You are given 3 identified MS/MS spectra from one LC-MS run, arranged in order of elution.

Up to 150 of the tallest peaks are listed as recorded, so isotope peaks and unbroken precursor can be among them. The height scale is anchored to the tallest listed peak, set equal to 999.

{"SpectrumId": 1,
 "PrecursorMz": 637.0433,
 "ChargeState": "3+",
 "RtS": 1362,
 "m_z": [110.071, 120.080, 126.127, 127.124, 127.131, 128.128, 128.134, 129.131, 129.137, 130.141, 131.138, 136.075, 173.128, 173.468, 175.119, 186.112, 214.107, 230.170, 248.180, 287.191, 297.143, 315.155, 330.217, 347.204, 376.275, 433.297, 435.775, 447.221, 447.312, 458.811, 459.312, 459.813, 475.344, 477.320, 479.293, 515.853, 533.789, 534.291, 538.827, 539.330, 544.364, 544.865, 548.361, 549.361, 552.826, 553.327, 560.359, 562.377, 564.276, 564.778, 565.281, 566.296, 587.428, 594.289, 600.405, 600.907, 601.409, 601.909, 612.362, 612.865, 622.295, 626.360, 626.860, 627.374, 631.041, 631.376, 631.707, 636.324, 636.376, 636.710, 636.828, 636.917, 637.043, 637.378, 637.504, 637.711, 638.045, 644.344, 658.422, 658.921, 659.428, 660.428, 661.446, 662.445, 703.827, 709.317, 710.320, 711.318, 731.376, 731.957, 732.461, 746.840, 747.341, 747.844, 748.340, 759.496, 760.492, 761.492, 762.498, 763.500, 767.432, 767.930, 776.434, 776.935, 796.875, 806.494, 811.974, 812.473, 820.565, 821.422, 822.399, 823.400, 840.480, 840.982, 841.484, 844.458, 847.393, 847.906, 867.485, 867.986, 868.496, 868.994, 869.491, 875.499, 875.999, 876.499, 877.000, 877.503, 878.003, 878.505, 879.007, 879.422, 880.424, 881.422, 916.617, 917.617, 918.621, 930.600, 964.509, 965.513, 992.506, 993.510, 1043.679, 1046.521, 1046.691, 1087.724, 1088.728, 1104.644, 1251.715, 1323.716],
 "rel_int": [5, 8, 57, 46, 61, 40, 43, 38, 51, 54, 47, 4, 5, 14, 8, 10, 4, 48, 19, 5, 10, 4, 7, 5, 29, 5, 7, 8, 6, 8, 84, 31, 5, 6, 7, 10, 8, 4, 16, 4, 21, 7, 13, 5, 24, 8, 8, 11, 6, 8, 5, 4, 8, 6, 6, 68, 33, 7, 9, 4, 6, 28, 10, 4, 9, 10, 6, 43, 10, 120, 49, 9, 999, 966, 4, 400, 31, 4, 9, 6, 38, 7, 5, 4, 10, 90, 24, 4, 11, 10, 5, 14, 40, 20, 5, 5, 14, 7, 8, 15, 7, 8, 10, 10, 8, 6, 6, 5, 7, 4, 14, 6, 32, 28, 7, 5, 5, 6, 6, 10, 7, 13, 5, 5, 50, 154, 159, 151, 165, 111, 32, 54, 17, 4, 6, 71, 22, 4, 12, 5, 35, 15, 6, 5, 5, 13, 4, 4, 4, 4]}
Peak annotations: 637.043 parent+++, 637.378 parent+++ isotope, 637.711 parent+++ 2nd isotope, 709.317 b4, 459.312 y4++, 917.617 y4, 600.907 y7++, 127.131 tag reporter, 126.127 tag reporter, 879.422 b6, 130.141 tag reporter, 129.137 tag reporter, 230.170 whole tag, 131.138 tag reporter, 127.124 tag reporter, 128.134 tag reporter, 128.128 tag reporter, 129.131 tag reporter, 992.506 b7, 601.409 y7++ isotope, 459.813 y4++ isotope, 638.045 parent+++ 3rd isotope, 376.275 y1, 710.320 b4 isotope, 918.621 y4 isotope, 544.364 y6++, 880.424 b6 isotope, 993.510 b7 isotope, 822.399 b5, 1087.724 y6, 964.509 a7, 515.853 y5++, 631.376 parent-H2O+++ isotope, 731.957 y9++, 631.041 parent-H2O+++, 658.422 y8++, 120.080 imm. F, 447.221 b2, 767.930 b10++ isotope, 544.865 y6++ isotope, 820.565 y3, 767.432 b10++, 601.909 y7++ 2nd isotope, 594.289 b3, 658.921 y8++ isotope, 811.974 y10++, 823.400 b5 isotope, 631.707 parent-H2O+++ 2nd isotope, 812.473 y10++ isotope, 965.513 a7 isotope, 287.191 b1, 732.461 y9++ isotope, 566.296 a3, 881.422 b6 2nd isotope, 711.318 b4 2nd isotope, 1088.728 y6 isotope
Suggested sequence: (+229.16)-GC(+57.02)FDIGLPSK(+229.16)K(+229.16) (confidence 99%)
PTMs: a TMT 6/10/11-plex tag on the N-terminus, carbamidomethylation on C2, a TMT 6/10/11-plex tag on K10 and a TMT 6/10/11-plex tag on K11
Chemical formula: C78[13C]12H148N17[15N]3O22S
Residues the ladder does not order: S9-K10

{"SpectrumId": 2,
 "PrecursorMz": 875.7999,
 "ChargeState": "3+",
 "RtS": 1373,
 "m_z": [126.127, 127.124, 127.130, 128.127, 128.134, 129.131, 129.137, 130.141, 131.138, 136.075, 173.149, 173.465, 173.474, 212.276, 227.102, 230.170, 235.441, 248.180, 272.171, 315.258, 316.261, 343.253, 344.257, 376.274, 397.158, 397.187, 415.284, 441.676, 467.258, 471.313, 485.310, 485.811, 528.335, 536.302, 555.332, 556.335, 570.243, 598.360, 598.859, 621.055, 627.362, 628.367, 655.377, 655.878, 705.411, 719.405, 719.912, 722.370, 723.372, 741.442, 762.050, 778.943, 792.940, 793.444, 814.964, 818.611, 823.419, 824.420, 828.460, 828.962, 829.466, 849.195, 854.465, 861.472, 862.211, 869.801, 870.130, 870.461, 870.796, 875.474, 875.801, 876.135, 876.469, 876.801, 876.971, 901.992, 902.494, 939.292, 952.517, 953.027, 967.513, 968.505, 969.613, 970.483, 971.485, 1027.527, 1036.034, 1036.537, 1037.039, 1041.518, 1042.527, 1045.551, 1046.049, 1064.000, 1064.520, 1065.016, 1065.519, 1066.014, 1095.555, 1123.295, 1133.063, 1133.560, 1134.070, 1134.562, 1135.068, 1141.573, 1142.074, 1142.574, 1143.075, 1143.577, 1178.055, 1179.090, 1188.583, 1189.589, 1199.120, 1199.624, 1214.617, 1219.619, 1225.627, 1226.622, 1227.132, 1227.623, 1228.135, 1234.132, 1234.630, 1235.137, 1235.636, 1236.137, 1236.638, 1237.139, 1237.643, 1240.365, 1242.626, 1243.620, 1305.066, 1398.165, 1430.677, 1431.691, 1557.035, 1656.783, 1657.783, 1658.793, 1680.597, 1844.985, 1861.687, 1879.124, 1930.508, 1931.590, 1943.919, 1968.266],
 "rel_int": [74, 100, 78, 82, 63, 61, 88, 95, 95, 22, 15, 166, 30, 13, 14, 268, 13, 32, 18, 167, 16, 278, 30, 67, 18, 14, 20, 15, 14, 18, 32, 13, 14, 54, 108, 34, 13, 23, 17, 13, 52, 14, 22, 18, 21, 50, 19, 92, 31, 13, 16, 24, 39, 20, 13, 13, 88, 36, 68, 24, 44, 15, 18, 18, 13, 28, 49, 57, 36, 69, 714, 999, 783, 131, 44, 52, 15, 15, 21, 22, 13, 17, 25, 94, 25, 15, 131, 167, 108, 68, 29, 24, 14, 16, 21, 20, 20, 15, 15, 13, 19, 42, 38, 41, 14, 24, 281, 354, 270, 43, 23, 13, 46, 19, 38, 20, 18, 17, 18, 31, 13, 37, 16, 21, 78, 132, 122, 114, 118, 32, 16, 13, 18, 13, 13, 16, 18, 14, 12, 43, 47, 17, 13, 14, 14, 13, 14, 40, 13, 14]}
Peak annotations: 876.135 parent+++ isotope, 876.469 parent+++ 2nd isotope, 875.801 parent+++, 1142.574 y16++ isotope, 1142.074 y16++, 343.253 b1, 1143.075 y16++ 2nd isotope, 230.170 whole tag, 315.258 a1, 1036.537 y14++ isotope, 876.801 parent+++ 3rd isotope, 1036.034 y14++, 1037.039 y14++ 2nd isotope, 555.332 b3, 127.124 tag reporter, 130.141 tag reporter, 131.138 tag reporter, 970.483 y6, 722.370 y4, 823.419 y5, 129.137 tag reporter, 128.127 tag reporter, 127.130 tag reporter, 126.127 tag reporter, 828.460 b11++, 1041.518 y7, 376.274 y1, 128.134 tag reporter, 129.131 tag reporter, 870.461 parent-NH3+++ isotope, 536.302 y2, 627.362 internal PDGK(+229.16), 901.992 b12++, 719.405 b9++, 870.130 parent-NH3+++, 1657.783 y12 isotope, 1188.583 y8, 829.466 b11++ 2nd isotope, 1656.783 y12, 1143.577 y16++ 3rd isotope, 1133.560 y16-NH3++, 1134.562 y16-NH3++ 2nd isotope, 792.940 b10++, 1134.070 y16-NH3++ isotope, 824.420 y5 isotope, 870.796 parent-NH3+++ 2nd isotope, 556.335 b3 isotope, 485.310 b5++, 723.372 y4 isotope, 344.257 b1 isotope, 1042.527 y7 isotope, 869.801 parent-H2O+++, 969.613 b5, 971.485 y6 isotope, 1045.551 b15++, 828.962 b11++ isotope, 598.360 b7++, 953.027 b13++ isotope, 655.377 b8++, 952.517 b13++, 793.444 b10++ isotope, 415.284 internal GK(+229.16), 1189.589 y8 isotope, 1133.063 y16-H2O++, 719.912 b9++ isotope, 1430.677 y10, 655.878 b8++ isotope, 598.859 b7++ isotope, 1658.793 y12 2nd isotope, 316.261 a1 isotope, 902.494 b12++ isotope, 1027.527 y14-NH3++, 227.102 internal PE, 1135.068 y16-NH3++ 3rd isotope, 1431.691 y10 isotope, 1046.049 b15++ isotope, 628.367 internal PDGK(+229.16) isotope, 485.811 b5++ isotope
Suggested sequence: (+229.16)-IPDGK(+229.16)PENQFAFTGEC(+57.02)K(+229.16) (confidence 99%)
PTMs: a TMT 6/10/11-plex tag on the N-terminus, a TMT 6/10/11-plex tag on K5, carbamidomethylation on C16 and a TMT 6/10/11-plex tag on K17
Chemical formula: C109[13C]12H188N25[15N]3O34S
Residues the ladder does not order: P2-D3, G4-K5, P6-E7, G14-E15

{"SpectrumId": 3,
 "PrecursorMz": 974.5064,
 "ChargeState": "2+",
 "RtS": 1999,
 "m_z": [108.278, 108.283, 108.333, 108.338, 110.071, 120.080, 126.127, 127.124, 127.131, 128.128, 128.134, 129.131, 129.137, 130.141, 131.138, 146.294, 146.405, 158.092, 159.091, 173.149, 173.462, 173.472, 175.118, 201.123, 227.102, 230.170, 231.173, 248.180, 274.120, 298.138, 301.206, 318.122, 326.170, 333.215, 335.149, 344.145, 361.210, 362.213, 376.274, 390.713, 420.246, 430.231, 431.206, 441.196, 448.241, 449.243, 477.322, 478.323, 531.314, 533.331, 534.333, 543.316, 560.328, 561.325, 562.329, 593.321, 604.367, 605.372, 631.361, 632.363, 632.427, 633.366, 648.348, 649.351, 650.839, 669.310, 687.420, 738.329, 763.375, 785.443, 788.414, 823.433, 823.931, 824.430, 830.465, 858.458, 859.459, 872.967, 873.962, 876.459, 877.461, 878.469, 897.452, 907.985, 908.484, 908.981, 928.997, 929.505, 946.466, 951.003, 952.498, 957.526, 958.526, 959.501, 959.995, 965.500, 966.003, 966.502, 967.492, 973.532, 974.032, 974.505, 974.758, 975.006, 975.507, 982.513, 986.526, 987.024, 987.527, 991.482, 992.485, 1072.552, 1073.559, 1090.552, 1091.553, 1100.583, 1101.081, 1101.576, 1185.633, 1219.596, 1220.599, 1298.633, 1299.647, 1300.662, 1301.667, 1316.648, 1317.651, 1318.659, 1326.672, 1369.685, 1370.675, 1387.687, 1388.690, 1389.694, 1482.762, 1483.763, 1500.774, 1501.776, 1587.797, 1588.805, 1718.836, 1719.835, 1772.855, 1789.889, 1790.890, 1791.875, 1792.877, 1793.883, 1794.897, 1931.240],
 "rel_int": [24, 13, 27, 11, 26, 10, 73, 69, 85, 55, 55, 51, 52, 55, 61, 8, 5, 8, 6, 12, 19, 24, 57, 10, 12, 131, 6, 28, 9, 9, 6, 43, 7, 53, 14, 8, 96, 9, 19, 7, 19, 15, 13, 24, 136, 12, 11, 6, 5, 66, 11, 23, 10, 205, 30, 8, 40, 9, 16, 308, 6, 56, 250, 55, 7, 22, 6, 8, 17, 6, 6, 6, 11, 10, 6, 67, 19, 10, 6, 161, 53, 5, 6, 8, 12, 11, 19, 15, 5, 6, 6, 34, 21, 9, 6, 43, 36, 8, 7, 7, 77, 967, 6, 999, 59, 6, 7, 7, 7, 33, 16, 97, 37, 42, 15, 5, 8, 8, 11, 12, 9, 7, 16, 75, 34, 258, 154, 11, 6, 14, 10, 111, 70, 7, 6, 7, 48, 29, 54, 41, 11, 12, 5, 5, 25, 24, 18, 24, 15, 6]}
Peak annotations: 975.006 parent++ isotope, 974.505 parent++, 632.363 b4, 1316.648 y11, 648.348 y5, 561.325 b3, 876.459 y7, 1317.651 y11 isotope, 448.241 b2, 230.170 whole tag, 1387.687 b11, 1072.552 b8, 361.210 b1, 127.131 tag reporter, 1300.662 b10, 126.127 tag reporter, 1388.690 b11 isotope, 127.124 tag reporter, 858.458 b6, 533.331 a3, 131.138 tag reporter, 975.507 parent++ 2nd isotope, 175.118 y1, 633.366 b4 isotope, 130.141 tag reporter, 128.128 tag reporter, 128.134 tag reporter, 649.351 y5 isotope, 1587.797 y14, 877.461 y7 isotope, 333.215 a1, 129.137 tag reporter, 129.131 tag reporter, 1500.774 b12, 318.122 y2-NH3, 965.500 parent-H2O++, 1090.552 y9, 1588.805 y14 isotope, 604.367 a4, 1073.559 b8 isotope, 966.003 parent-H2O++ isotope, 957.526 b7, 1301.667 b10 isotope, 991.482 y8, 562.329 b3 isotope, 1501.776 b12 isotope, 441.196 internal PEVD, 543.316 b3-H2O, 669.310 internal PEVDLD, 958.526 b7 isotope, 420.246 a2, 859.459 b6 isotope, 763.375 y6, 992.485 y8 isotope, 1091.553 y9 isotope, 430.231 b2-H2O, 335.149 y2, 1369.685 b11-H2O, 431.206 y3-NH3, 449.243 b2 isotope, 1219.596 y10, 227.102 internal PE, 1185.633 b9, 534.333 a3 isotope, 1318.659 y11 2nd isotope, 201.123 internal SL, 298.138 internal APE, 274.120 internal IC(+57.02), 362.213 b1 isotope, 605.372 a4 isotope, 1220.599 y10 isotope, 966.502 parent-H2O++ 2nd isotope, 158.092 y1-NH3, 344.145 internal EVD, 1389.694 b11 2nd isotope, 326.170 internal PEV, 1483.763 b12-H2O isotope, 1298.633 y11-H2O, 231.173 whole tag isotope, 830.465 a6, 1482.762 b12-H2O, 878.469 y7 2nd isotope
Suggested sequence: (+229.16)-MSLAPEVDLDSLIC(+57.02)R (confidence 99%)
PTMs: a TMT 6/10/11-plex tag on the N-terminus and carbamidomethylation on C14
Chemical formula: C80[13C]4H143N20[15N]O27S2
Residues the ladder does not order: none

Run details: The analysed material came from Thermochaetoides thermophila. Sample details: strain: CGMCC 3.17990; material: mycelium; medium: CCM medium; time: 3 days growth; temperature: 30, 50 and 55 °C mixed in one TMT set; fraction: 4. The proteins underwent trypsin digestion. Tandem mass spectra were obtained on Q Exactive Plus by means of HCD fragmentation.